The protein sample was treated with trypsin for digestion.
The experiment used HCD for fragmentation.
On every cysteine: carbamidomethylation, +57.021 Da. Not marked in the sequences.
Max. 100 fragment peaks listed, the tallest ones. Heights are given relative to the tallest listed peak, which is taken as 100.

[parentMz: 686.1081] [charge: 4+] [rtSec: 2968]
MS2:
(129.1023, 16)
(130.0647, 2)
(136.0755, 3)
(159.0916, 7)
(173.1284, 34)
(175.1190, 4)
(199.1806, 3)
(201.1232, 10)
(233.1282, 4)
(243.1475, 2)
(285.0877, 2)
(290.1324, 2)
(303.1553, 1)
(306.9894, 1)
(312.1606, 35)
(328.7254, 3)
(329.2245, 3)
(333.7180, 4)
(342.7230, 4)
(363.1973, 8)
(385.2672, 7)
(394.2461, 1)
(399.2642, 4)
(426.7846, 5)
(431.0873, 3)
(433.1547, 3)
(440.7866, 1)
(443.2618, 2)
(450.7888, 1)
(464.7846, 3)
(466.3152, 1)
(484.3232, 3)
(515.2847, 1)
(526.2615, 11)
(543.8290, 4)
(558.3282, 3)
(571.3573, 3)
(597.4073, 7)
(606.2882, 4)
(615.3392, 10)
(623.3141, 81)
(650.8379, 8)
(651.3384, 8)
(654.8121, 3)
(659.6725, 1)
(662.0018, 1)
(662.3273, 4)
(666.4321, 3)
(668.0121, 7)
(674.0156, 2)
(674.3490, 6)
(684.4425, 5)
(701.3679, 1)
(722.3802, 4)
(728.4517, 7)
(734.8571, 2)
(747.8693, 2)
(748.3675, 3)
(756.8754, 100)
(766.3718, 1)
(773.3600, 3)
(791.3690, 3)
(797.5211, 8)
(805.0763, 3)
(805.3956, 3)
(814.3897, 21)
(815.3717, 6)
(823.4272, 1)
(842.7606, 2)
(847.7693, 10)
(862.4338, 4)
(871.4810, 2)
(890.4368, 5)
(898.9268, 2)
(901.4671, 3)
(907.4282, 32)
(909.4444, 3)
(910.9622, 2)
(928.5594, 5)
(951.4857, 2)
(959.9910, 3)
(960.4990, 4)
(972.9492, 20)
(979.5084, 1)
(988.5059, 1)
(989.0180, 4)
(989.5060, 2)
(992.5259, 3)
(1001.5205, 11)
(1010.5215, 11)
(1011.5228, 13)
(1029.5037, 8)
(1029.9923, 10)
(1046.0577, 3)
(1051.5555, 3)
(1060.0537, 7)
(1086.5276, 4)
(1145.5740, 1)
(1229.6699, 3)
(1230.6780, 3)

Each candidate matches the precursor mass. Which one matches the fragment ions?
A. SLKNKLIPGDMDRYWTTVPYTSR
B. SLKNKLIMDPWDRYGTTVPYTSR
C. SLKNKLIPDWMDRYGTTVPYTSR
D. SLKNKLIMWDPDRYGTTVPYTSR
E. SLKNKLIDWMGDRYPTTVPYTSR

Best fit: D

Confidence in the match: near certain
Assigned peaks: {"y1+": 175.12, "y3+": 363.20, "y4+": 526.26, "y5+": 623.31, "y5++": 312.16, "y6+": 722.38, "y7+": 823.43, "y11++": 650.84, "y13++": 756.88, "y14++": 814.39, "y15++": 907.43, "y16++": 972.95, "y17++": 1029.50, "y20+++": 805.08, "y21+++": 847.77, "b2+": 201.12, "b4+": 443.26, "b5+": 571.36, "b6+": 684.44, "b6++": 342.72, "b7+": 797.52, "b7++": 399.26, "b8+": 928.56, "b8++": 464.78, "b10+": 1229.67, "b10++": 615.34, "b16++": 959.99, "b17++": 1010.52, "b17+++": 674.02, "b18++": 1060.05, "y5-NH3+": 606.29, "y5-H2O++": 303.16, "y13-H2O++": 747.87, "y13-NH3++": 748.37, "y15-NH3++": 898.93, "b6-H2O+": 666.43, "b6-H2O++": 333.72, "b16-NH3++": 951.49, "b17-H2O++": 1001.52, "a2+": 173.13, "internal MWD": 433.15, "internal LKNK": 484.32, "imm. Y": 136.08, "imm. W": 159.09, "y11++ M+1": 651.34, "b16++ M+1": 960.50, "b10+ M+1": 1230.68}